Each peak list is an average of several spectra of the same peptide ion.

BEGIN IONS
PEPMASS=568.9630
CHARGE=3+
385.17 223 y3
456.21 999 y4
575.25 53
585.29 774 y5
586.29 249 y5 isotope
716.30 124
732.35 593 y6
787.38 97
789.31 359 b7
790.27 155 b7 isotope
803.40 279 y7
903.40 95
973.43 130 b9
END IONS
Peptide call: WPYEAAALAFEAIPR
Estimated probability: 0.90
Modifications: none
Molecular formula: C82H117N19O21
Theoretical neutral mass: 1703.8671 Da
Bond coverage: 6 of 14
Residues the ladder does not order: W1-A7, I13-R15

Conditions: Sample: Zea mays. Fragmentation method: HCD. Low-resolution MS/MS; allow 0.5 m/z on fragment masses.